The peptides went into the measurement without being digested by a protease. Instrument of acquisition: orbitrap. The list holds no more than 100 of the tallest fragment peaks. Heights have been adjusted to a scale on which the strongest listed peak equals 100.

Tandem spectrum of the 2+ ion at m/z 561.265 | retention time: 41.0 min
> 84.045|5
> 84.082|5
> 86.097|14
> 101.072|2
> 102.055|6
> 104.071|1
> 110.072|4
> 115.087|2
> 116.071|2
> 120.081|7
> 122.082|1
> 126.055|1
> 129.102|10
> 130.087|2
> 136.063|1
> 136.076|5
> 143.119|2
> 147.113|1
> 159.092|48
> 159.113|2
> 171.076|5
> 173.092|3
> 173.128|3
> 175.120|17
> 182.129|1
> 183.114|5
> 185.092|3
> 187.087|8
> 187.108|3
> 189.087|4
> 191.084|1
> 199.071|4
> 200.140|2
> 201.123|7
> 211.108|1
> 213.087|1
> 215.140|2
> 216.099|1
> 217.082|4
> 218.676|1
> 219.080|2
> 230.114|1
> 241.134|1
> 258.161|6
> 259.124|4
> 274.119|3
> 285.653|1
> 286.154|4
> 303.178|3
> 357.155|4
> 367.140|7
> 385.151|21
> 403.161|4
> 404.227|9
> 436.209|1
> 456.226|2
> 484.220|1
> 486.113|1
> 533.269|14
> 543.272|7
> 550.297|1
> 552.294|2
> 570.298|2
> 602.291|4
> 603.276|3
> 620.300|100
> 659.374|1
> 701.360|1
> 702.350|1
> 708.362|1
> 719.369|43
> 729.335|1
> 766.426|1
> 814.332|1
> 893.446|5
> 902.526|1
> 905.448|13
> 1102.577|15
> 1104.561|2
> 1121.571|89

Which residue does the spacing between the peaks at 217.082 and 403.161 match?
gap=186.079; residue=tryptophan (W); residue mass=186.079

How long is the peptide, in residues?
Length: 9 residues.

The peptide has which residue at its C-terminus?
R, arginine.

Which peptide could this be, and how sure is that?
* ESWVSETQR (confidence 0.99)

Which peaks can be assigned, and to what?
84.045 (imm. E-H2O), 101.072 (imm. Q), 102.055 (a1), 159.092 (imm. W), 159.113 (VS-CO internal), 175.120 (y1), 187.108 (VS internal), 189.087 (a2), 199.071 (b2-H2O), 217.082 (b2), 230.114 (TQ internal), 274.119 (SW internal), 286.154 (y2-NH3), 303.178 (y2), 385.151 (b3-H2O), 403.161 (b3), 404.227 (y3), 484.220 (b4-H2O), 533.269 (y4), 602.291 (y5-H2O), 603.276 (y5-NH3), 620.300 (y5), 701.360 (y6-H2O), 719.369 (y6), 905.448 (y7)

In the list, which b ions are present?
b2 and b3.